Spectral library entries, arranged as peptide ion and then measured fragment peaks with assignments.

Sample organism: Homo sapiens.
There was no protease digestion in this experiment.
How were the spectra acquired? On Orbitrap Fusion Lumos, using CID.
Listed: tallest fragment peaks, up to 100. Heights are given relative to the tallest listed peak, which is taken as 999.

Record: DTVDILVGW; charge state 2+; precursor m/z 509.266
151.071;38
151.081;42
151.097;11
178.257;337
188.071;11
205.097;13 "y1"
227.201;37
262.119;97 "y2"
315.644;25
326.171;58
342.243;19
342.280;14
361.188;110 "y3"
410.304;12
428.317;24
430.333;32
431.178;18 "b4"
446.328;121
448.343;999
455.355;37
464.337;16
473.213;26
473.367;59
474.272;473 "y4"
474.304;12
477.253;12
478.261;13
479.739;19
490.749;47
491.227;79
491.264;31
491.380;79
491.737;19
516.268;14 "a5"
517.485;18
526.252;61 "b5-H2O"
526.834;12
527.140;15
533.570;17
535.165;13
544.263;477 "b5"
572.223;22
613.389;48
657.348;118 "b6"
666.303;26
667.307;36
684.312;17
738.407;11 "b7-H2O"
756.416;133 "b7"
813.438;21 "b8"
887.463;23
Match confidence: 99%

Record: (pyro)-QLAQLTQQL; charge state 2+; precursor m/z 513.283
151.029;10
151.044;17
151.059;44
151.073;179
151.082;132
151.097;46
151.111;19
151.176;11
160.324;11
177.113;12
178.255;999
178.265;155
178.270;20
187.133;205
200.104;15
211.391;10
221.140;10
242.150;16 "y2-H2O"
243.134;20 "y2-NH3"
248.736;10
260.161;21 "y2"
267.121;14
274.467;10
283.175;12
295.154;10
296.161;11 "b3"
311.259;36
319.212;12
325.164;14
332.646;12
334.168;11
346.147;45
346.239;13
371.197;13 "y3-NH3"
371.229;37
372.211;63
381.190;19
386.067;13
388.220;19 "y3"
394.696;13
398.140;46
402.177;12
412.323;16
413.289;150
415.256;94
421.318;23
424.221;132 "b4"
433.240;61
445.948;14
447.738;17
448.134;13
449.267;19
451.352;17
452.356;72
467.277;21
471.261;18 "y4-H2O"
477.212;16
477.248;21
477.283;51
478.184;14
481.279;13
481.751;16
485.302;101
485.637;41
485.787;11
487.256;18
489.269;137 "y4"
490.752;21
491.261;22
494.686;16
494.772;15
494.890;17
495.220;144
495.266;180
495.324;39
495.358;32
495.807;14
496.395;41
497.727;11
537.304;157 "b5"
547.408;12
554.366;11
585.328;16 "y5-NH3"
602.353;93 "y5"
609.304;50
610.308;107
611.376;38
620.344;38 "b6-H2O"
629.383;22
638.355;72 "b6"
657.367;20
664.863;12
670.393;13
682.298;36
701.391;15
748.397;12 "b7-H2O"
766.411;13 "b7"
806.428;15
876.457;22 "b8-H2O"
894.468;99 "b8"
Match confidence: 99%

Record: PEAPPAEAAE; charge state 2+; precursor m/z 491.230
148.061;84 "y1"
151.074;120
151.082;26
173.129;15
177.645;15
178.246;24
178.251;391
178.261;999
193.764;16
200.103;14
201.124;75
210.388;11
212.092;13
219.098;52 "y2"
227.103;15 "b2"
229.119;80
238.141;22
251.151;16
281.513;15
284.921;13
290.135;149 "y3"
298.140;108 "b3"
338.183;29
338.331;12
368.685;213
376.155;17
377.692;17
382.186;158
389.678;18
392.204;43
401.209;52
402.982;128
417.704;559
419.178;56 "y4"
420.994;58
424.202;28
426.203;28
432.720;30
437.253;20
439.493;16
446.326;22
464.731;21
469.243;60
473.252;26
473.739;150
474.141;16
475.256;53
475.508;23
524.284;65
559.904;14
563.284;86 "b6"
588.807;16
592.349;18
594.259;16
609.289;16
612.267;19
614.338;87
653.327;26
668.375;17
670.882;190
684.321;139 "y7"
692.328;258 "b7"
709.332;24
731.430;30
736.364;25
737.356;19
754.376;354
763.364;162 "b8"
781.421;77
793.424;57
801.413;50
834.402;265 "b9"
Match confidence: 99%